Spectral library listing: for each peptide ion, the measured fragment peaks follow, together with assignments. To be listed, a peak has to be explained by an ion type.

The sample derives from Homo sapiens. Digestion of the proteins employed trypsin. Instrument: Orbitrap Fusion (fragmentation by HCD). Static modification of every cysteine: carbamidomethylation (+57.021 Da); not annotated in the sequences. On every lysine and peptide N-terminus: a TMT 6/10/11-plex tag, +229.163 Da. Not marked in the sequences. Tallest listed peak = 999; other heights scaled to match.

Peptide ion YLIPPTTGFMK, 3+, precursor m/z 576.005
120.0807 -> 159 <Imm-F>, 136.0757 -> 38 <Imm-Y>, 195.1129 -> 14 <int. PP>, 230.1703 -> 75 <whole tag>, 278.1495 -> 68 <int. PPT-H2O>, 296.1600 -> 40 <int. PPT>, 365.2388 -> 13 <a(1)>, 376.2754 -> 291 <y(1)>, 393.2332 -> 91 <b(1)>, 454.2298 -> 14 <int. PPTTG>,
478.3226 -> 39 <a(2)>, 490.2945 -> 14 <y(2)-NH3>, 505.7784 -> 21 <y(7)^2+>, 506.3173 -> 425 <b(2)>, 507.3170 -> 426 <y(2)>, 545.3003 -> 59 <y(8)-H2O^2+>, 554.3076 -> 125 <y(8)^2+>, 591.4073 -> 58 <a(3)>, 619.4023 -> 999 <b(3)>, 654.3848 -> 139 <y(3)>,
711.4068 -> 220 <y(4)>, 716.4521 -> 14 <b(4)>, 812.4540 -> 111 <y(5)>, 895.4854 -> 15 <y(6)-H2O>, 896.5507 -> 24 <b(6)-H2O>, 913.5010 -> 50 <y(6)>, 914.5578 -> 18 <b(6)>, 992.5429 -> 42 <y(7)-H2O>, 1010.5542 -> 72 <y(7)>, 1072.6221 -> 31 <b(8)>
Confidence in the match: 0.99

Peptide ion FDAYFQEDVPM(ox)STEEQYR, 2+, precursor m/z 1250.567
175.1186 -> 141 <y(1)>, 230.1704 -> 265 <whole tag>, 377.2389 -> 85 <b(1)>, 492.2651 -> 373 <b(2)>, 563.3019 -> 152 <b(3)>, 726.3683 -> 230 <b(4)>, 873.4371 -> 133 <b(5)>, 1001.4998 -> 112 <b(6)>, 1092.4940 -> 275 <y(9)-CH4SO>, 1130.5432 -> 120 <b(7)>,
1191.5688 -> 221 <y(10)-CH4SO>, 1218.5632 -> 999 <p-CH4SO^2+>, 1245.5615 -> 491 <b(8)>, 1255.5540 -> 79 <y(10)>, 1306.5901 -> 69 <y(11)-CH4SO>, 1316.6357 -> 103 <a(9)>, 1344.6233 -> 287 <b(9)>, 1710.7648 -> 72 <y(14)-CH4SO>
Confidence in the match: 0.99

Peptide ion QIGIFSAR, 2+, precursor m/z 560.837
112.0867 -> 91 <Imm-R-NH3>, 120.0808 -> 336 <Imm-F>, 158.0923 -> 296 <y(1)-NH3>, 159.0764 -> 64 <int. SA>, 175.1190 -> 942 <y(1)>, 229.1297 -> 192 <y(2)-NH3>, 230.1702 -> 847 <whole tag>, 246.1561 -> 63 <y(2)>, 316.1615 -> 227 <y(3)-NH3>, 330.2339 -> 299 <a(1)>,
333.1889 -> 67 <y(3)>, 358.2286 -> 786 <b(1)>, 443.3186 -> 107 <a(2)>, 463.2287 -> 157 <y(4)-NH3>, 471.3126 -> 333 <b(2)>, 480.2569 -> 108 <y(4)>, 528.3344 -> 490 <b(3)>, 551.8323 -> 372 <p-H2O^2+>, 613.4224 -> 200 <a(4)>, 641.4186 -> 999 <b(4)>,
650.3639 -> 588 <y(6)>, 760.4917 -> 99 <a(5)>, 763.4481 -> 779 <y(7)>, 788.4888 -> 554 <b(5)>, 857.5071 -> 138 <b(6)-H2O>, 875.5216 -> 429 <b(6)>, 918.5580 -> 67 <a(7)>, 928.5428 -> 88 <b(7)-H2O>, 946.5568 -> 302 <b(7)>
Confidence in the match: 0.99

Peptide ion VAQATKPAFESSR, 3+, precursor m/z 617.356
102.0550 -> 132 <Imm-E>, 158.0927 -> 103 <y(1)-NH3>, 175.1191 -> 335 <y(1)>, 230.1703 -> 999 <whole tag>, 301.2437 -> 244 <a(1)>, 329.2388 -> 362 <b(1)>, 349.1829 -> 393 <y(3)>, 400.2756 -> 180 <b(2)>, 528.3360 -> 200 <b(3)>, 529.3423 -> 962 <b(6)^2+>,
599.3770 -> 159 <b(4)>, 611.3547 -> 354 <p-H2O^3+>, 613.3880 -> 281 <b(8)^2+>, 626.3478 -> 107 <y(9)^2+>, 661.8690 -> 166 <y(10)^2+>, 686.9232 -> 176 <b(9)^2+>, 700.4190 -> 107 <b(5)>, 725.8988 -> 140 <y(11)^2+>, 751.4446 -> 512 <b(10)^2+>, 761.4154 -> 801 <y(12)^2+>,
776.3619 -> 108 <y(7)-NH3>, 793.3853 -> 733 <y(7)>, 794.9593 -> 131 <b(11)^2+>
Confidence in the match: 0.99

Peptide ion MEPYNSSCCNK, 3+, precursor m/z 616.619
133.0428 -> 372 <Imm-C(cam)>, 136.0755 -> 267 <Imm-Y>, 184.0716 -> 95 <int. NS-H2O>, 202.0819 -> 69 <int. NS>, 230.1700 -> 475 <whole tag>, 248.0698 -> 55 <int. SC>, 325.6779 -> 91 <y(3)^2+>, 361.2106 -> 142 <b(1)>, 375.1657 -> 86 <int. PYN>, 376.2753 -> 725 <y(1)>,
405.6927 -> 123 <y(4)^2+>, 462.2567 -> 78 <a(2)>, 473.2906 -> 97 <y(2)-NH3>, 490.2535 -> 904 <b(2)>, 490.3177 -> 781 <y(2)>, 587.3062 -> 390 <b(3)>, 633.3213 -> 92 <y(3)-NH3>, 650.3492 -> 999 <y(3)>, 722.3737 -> 215 <a(4)>, 732.3604 -> 48 <b(4)-H2O>,
750.3692 -> 878 <b(4)>, 793.3534 -> 68 <y(4)-NH3>, 810.3802 -> 597 <y(4)>, 836.4176 -> 96 <a(5)>, 864.4125 -> 449 <b(5)>, 897.4125 -> 258 <y(5)>, 923.4499 -> 77 <a(6)>, 933.4342 -> 140 <b(6)-H2O>, 951.4447 -> 143 <b(6)>, 984.4460 -> 125 <y(6)>,
1010.4824 -> 63 <a(7)>, 1020.4659 -> 187 <b(7)-H2O>, 1038.4760 -> 184 <b(7)>
Confidence in the match: 0.99

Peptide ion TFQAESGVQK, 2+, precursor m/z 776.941
230.1702 -> 999 <whole tag>, 303.2227 -> 124 <a(1)>, 331.2176 -> 427 <b(1)>, 376.2754 -> 417 <y(1)>, 450.2914 -> 104 <a(2)>, 460.2769 -> 53 <b(2)-H2O>, 478.2864 -> 271 <b(2)>, 487.3071 -> 66 <y(2)-NH3>, 504.3342 -> 404 <y(2)>, 578.3498 -> 117 <a(3)>,
603.4043 -> 101 <y(3)>, 606.3456 -> 443 <b(3)>, 649.3880 -> 83 <a(4)>, 660.4246 -> 262 <y(4)>, 677.3828 -> 284 <b(4)>, 747.4583 -> 544 <y(5)>, 767.9360 -> 387 <p-H2O^2+>, 768.4333 -> 560 <p-NH3^2+>, 806.4251 -> 479 <b(5)>, 876.4991 -> 335 <y(6)>,
893.4589 -> 195 <b(6)>, 947.5364 -> 445 <y(7)>, 950.4789 -> 253 <b(7)>, 1021.5535 -> 83 <a(8)>, 1049.5469 -> 306 <b(8)>, 1057.5823 -> 45 <y(8)-H2O>, 1058.5684 -> 85 <y(8)-NH3>, 1075.5941 -> 248 <y(8)>, 1177.6060 -> 210 <b(9)>, 1222.6637 -> 432 <y(9)>
Confidence in the match: 0.99